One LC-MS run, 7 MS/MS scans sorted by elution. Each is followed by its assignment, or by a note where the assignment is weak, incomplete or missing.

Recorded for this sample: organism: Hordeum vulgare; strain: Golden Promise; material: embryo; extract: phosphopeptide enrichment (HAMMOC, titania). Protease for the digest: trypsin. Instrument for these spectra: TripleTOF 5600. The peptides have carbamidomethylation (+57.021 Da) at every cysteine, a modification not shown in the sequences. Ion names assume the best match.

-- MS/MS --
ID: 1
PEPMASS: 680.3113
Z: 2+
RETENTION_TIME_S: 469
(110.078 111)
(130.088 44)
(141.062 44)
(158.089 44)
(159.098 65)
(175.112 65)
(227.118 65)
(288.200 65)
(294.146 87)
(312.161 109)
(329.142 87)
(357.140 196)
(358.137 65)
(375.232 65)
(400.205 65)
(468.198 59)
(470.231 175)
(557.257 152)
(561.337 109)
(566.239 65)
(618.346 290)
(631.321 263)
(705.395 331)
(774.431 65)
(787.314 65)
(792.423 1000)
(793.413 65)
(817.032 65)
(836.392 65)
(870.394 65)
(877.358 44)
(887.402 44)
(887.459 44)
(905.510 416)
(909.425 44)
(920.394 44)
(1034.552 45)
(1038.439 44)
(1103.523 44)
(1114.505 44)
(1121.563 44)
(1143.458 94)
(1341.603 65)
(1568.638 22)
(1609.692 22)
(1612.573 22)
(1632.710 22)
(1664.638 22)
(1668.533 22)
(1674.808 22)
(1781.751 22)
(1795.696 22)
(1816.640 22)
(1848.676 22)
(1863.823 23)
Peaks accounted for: 288.200 y2 +LR; 375.232 y3 +S; 561.337 y5 +SV; 618.346 y6 +G; 705.395 y7 +S; 792.423 y8 +S; 905.510 y9 +L; 1034.552 y10 +E; 1121.563 y11 +S; 158.089 y1-NH3; 357.140 b4-H3PO4; 470.231 b5-H3PO4; 557.257 b6-H3PO4; 887.402 b10-H3PO4; 631.321 p-H3PO4²⁺
Best candidate: S[Phospho]ASELSSGSVSLR
Confidence in the match: 0.98
PTMs: phosphorylation on S1
Calculated mass: 1358.6079 Da
Explained intensity: 61%

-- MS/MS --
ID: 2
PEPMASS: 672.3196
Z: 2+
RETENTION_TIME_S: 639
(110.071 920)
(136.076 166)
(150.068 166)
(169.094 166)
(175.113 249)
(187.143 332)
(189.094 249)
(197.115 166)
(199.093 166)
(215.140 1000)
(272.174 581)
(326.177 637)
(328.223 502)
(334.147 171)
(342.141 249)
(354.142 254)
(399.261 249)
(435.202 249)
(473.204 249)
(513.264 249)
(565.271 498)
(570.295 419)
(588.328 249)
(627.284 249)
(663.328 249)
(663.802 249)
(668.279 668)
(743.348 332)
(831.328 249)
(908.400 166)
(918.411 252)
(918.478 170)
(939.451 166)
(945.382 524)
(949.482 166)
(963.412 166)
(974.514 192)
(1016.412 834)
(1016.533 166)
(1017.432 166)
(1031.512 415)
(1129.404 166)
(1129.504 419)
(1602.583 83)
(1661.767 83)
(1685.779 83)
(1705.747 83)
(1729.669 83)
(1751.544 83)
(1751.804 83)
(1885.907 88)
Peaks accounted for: 272.174 y2 +PR; 668.279 y5 +SQT[Phospho]; 831.328 y6 +Y; 945.382 y7 +N; 473.204 y7²⁺; 1016.412 y8 +A; 1129.504 y9 +L; 215.140 b2 +TL; 328.223 b3 +L; 399.261 b4 +A; 570.295 y5-H3PO4; 1031.512 y9-H3PO4; 187.143 a2; 663.328 p-H2O²⁺; 663.802 p-NH3²⁺; 136.076 Imm-Y
Best candidate: TLLANYSQT[Phospho]PR
Confidence in the match: 0.95
Next best: TLLANYS[Phospho]QTPR, 0.05
PTMs: phosphorylation on T9
Calculated mass: 1342.6282 Da
Explained intensity: 48%

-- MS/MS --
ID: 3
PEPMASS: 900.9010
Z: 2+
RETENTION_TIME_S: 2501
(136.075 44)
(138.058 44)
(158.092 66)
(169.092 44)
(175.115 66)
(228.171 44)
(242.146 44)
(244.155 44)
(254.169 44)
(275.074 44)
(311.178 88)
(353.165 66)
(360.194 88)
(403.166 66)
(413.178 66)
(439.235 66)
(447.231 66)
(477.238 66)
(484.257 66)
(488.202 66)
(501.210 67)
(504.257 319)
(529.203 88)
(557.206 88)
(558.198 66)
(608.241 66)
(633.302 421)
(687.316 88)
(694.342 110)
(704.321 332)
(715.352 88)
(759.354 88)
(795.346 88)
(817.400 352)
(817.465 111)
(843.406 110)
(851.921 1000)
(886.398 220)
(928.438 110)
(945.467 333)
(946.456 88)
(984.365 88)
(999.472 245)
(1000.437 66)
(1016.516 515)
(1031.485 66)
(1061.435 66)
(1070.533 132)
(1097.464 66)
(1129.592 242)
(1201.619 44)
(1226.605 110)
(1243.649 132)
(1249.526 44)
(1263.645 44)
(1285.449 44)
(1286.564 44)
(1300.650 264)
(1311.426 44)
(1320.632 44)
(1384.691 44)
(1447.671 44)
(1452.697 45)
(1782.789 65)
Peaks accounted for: 360.194 y4; 447.231 y5 +S; 504.257 y6 +G; 633.302 y7 +E; 704.321 y8 +A; 817.400 y9 +L; 945.467 y10 +Q; 1016.516 y11 +A; 1129.592 y12 +L; 1243.649 y13 +N; 1300.650 y14 +G; 1447.671 y15 +M[Oxidation]; 1097.464 b10; 158.092 y1-NH3; 928.438 y10-NH3; 999.472 y11-NH3; 1226.605 y13-NH3; 715.352 y15-H2O²⁺; 759.354 y16-NH3²⁺; 403.166 b4-H3PO4; 687.316 b7-H3PO4; 886.398 b9-H3PO4; 1070.533 b11-H3PO4; 851.921 p-H3PO4²⁺
Best candidate: S[Phospho]VSM[Oxidation]GNLAQLAEGSGGAR
Confidence in the match: 0.75
Next best: SVS[Phospho]M[Oxidation]GNLAQLAEGSGGAR, 0.25

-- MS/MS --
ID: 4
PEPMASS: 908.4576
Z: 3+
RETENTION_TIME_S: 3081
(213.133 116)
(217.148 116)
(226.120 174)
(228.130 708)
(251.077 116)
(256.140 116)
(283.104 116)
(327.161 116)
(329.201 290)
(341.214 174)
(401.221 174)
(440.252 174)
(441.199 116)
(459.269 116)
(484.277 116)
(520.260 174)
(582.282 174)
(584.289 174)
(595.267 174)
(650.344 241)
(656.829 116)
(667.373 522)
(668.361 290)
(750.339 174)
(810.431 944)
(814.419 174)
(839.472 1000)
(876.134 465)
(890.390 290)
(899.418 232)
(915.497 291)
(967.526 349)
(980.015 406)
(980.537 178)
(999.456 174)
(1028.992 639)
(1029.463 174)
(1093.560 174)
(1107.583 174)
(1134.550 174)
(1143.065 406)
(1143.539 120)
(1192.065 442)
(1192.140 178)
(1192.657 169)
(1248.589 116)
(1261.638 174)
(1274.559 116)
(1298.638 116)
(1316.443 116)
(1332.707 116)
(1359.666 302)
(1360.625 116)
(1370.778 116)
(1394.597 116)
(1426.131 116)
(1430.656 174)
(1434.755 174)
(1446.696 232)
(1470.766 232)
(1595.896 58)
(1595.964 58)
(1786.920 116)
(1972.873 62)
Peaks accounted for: 839.472 y8; 967.526 y9 +Q; 484.277 y9²⁺; 1192.657 y11 +PQ; 1359.666 y12 +S[Phospho]; 1430.656 y13 +A; 1028.992 y19²⁺; 1143.539 y22²⁺ +TGA; 1192.065 y23²⁺ +P; 341.214 b3 +INI; 667.373 b7; 1107.583 b11; 213.133 y4-NH3²⁺; 1332.707 y13-H3PO4; 980.015 y19-H3PO4²⁺; 1134.550 y22-H2O²⁺; 1143.065 y23-H3PO4²⁺; 650.344 b7-NH3; 1786.920 b18-H3PO4; 226.120 internal-GAP
Best candidate: INIPTGAPQTNSVAS[Phospho]PQQPTQALGPR
Confidence in the match: 0.90
PTMs: phosphorylation on S15
Calculated mass: 2722.3440 Da
Explained intensity: 41%

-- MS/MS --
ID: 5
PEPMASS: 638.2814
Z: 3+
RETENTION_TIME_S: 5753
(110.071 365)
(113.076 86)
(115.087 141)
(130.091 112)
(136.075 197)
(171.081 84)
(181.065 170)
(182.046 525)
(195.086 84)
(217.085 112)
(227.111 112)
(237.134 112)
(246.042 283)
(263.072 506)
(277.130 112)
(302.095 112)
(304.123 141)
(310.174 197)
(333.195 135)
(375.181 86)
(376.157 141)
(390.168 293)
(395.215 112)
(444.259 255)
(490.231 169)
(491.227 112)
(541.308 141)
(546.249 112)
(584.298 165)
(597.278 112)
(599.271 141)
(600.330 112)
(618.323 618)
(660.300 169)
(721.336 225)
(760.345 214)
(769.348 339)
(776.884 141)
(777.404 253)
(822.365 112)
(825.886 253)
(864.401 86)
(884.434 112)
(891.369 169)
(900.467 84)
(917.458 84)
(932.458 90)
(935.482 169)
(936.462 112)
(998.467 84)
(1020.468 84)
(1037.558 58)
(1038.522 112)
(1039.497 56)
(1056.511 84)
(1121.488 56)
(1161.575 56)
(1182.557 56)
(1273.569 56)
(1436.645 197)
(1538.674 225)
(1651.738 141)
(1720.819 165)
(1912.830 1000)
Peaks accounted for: 310.174 y2 +YK; 618.323 y5 +PPN; 998.467 y8 +GRS[Phospho]; 1436.645 y12; 769.348 y13²⁺ +T; 825.886 y14²⁺ +L; 263.072 b2 +DM[Oxidation]; 376.157 b3 +L; 900.467 y8-H3PO4; 760.345 y13-H2O²⁺; 599.271 b11-H3PO4²⁺; 1912.830 p; 110.071 Imm-H; 136.075 Imm-Y
Best candidate: DM[Oxidation]LTSDVHGRS[Phospho]PPNYK
Confidence in the match: 0.90
PTMs: oxidation on M2 and phosphorylation on S11
Calculated mass: 1911.8186 Da
Explained intensity: 39%

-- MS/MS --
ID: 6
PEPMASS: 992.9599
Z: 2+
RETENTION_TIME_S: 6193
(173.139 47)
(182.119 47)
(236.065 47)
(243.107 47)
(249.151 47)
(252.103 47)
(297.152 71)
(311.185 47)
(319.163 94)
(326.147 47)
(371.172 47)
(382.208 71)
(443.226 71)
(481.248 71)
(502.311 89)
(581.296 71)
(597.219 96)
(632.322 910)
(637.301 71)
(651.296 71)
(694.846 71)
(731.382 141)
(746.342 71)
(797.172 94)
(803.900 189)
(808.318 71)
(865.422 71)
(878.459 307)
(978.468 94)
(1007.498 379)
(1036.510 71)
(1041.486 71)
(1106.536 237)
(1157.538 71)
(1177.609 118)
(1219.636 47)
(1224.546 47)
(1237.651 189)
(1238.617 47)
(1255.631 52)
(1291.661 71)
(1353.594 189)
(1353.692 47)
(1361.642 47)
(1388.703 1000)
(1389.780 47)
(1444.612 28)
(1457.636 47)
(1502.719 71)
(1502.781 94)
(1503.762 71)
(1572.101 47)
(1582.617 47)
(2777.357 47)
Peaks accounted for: 632.322 y5; 731.382 y6 +V; 878.459 y7 +F; 1007.498 y8 +E; 1177.609 y10 +AV; 1291.661 y11 +N; 1388.703 y12 +P; 694.846 y12²⁺; 1502.719 y13 +N; 597.219 b5; 808.318 b7 +PN; 1353.594 b12; 1255.631 b12-H3PO4; 326.147 internal-NPN; 382.208 internal-PNAV
Best candidate: T[Phospho]TSLNPNAVEFVPSCLR
Confidence in the match: 0.40
Next best: TT[Phospho]SLNPNAVEFVPSCLR, 0.30; TTS[Phospho]LNPNAVEFVPSCLR, 0.30

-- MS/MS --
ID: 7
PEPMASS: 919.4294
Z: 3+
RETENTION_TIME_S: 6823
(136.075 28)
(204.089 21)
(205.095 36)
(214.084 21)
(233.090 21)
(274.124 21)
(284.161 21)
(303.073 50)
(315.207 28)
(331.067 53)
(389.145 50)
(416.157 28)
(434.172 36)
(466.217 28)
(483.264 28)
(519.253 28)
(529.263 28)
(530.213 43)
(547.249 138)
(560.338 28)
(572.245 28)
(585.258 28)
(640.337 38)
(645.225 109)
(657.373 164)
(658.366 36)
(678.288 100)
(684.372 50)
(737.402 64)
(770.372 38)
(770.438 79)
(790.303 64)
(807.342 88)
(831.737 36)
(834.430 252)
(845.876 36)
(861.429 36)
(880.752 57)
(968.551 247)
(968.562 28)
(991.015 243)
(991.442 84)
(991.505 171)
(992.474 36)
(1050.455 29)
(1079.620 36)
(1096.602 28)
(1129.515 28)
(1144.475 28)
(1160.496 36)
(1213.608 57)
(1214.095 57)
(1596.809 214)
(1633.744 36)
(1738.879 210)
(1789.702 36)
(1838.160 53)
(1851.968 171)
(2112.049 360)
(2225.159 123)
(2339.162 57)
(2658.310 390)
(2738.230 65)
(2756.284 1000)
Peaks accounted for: 657.373 y6; 770.438 y7 +L; 968.551 y9 +PT; 1096.602 y10 +Q; 684.372 y12²⁺ +RD; 1596.809 y15 +GGD; 834.430 y16²⁺ +A; 1738.879 y17 +A; 1851.968 y18 +L; 991.015 y19²⁺ +E; 2112.049 y20 +M; 2225.159 y21 +L; 2339.162 y22 +N; 1213.608 y23²⁺ +S; 331.067 b2 +S[Phospho]Y; 645.225 b5 +SNL; 1050.455 b19²⁺; 640.337 y6-NH3; 861.429 y17-NH3²⁺; 233.090 b2-H3PO4; 434.172 b4-H3PO4; 547.249 b5-H3PO4; 678.288 b6-H3PO4; 807.342 b7-H3PO4; 991.442 b9-H3PO4; 845.876 b16-H3PO4²⁺; 303.073 a2; 136.075 Imm-Y
Best candidate: S[Phospho]YSNLMELAAGGDRDQPTLPSLGQR
Confidence in the match: 0.99
PTMs: phosphorylation on S1
Calculated mass: 2755.2637 Da
Explained intensity: 53%